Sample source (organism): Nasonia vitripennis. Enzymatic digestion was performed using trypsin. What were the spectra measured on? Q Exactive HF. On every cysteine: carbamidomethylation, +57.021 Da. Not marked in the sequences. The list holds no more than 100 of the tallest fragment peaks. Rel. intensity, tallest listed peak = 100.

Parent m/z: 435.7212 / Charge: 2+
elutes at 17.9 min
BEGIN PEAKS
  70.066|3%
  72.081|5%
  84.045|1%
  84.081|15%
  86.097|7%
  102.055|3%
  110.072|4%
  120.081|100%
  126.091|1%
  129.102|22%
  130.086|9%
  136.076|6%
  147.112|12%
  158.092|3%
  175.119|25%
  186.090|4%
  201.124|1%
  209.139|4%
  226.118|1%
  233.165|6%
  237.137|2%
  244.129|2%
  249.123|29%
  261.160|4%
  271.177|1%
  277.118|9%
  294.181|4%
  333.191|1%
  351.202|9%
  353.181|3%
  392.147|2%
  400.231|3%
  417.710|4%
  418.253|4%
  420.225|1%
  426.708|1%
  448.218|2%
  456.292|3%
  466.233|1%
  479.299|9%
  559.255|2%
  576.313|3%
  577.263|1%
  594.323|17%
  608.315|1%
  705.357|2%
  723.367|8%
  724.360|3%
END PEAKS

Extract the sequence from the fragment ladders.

Precursor at m/z 435.7212 and 2+, hence neutral mass 869.428 Da.

From the C-terminus, the y series, with water plus one proton (19.018) as its origin:
y1 147.112: +128.094 = K
y2 294.181: +147.069 = F
y3 351.202: +57.021 = G
y4 479.299: +128.097 = K
y5 594.323: +115.024 = D
y6 723.367: +129.044 = E
Subtract the last y ion from the whole peptide (MH+): 147.07 = F

The b series goes from the N-terminus, and its starting value is a proton (1.007):
b2 277.118: +276.111 = a gap that fits E + F (order open)
b3 392.147: +115.029 = D
b5 577.263: +185.116 = a gap that fits G + K (order open)
From the final b ion to the full peptide (MH+, water subtracted): 275.16 = a gap that fits F + K (order open)

Spectrum assigned to FEDKGFK (calc. 869.428 Da).

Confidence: 99%
Matched peaks: 84.045 = immonium E-H2O, 84.081 = immonium K-NH3, 102.055 = immonium E, 120.081 = immonium F, 129.102 = y1-H2O, 130.086 = y1-NH3, 147.112 = y1, 244.129 = int DK, 249.123 = a2, 277.118 = b2, 294.181 = y2, 333.191 = y3-H2O, 351.202 = y3, 353.181 = y6-H2O(2+), 392.147 = b3, 448.218 = int DKGF, 479.299 = y4, 559.255 = b5-H2O, 576.313 = y5-H2O, 577.263 = b5, 594.323 = y5, 705.357 = y6-H2O, 723.367 = y6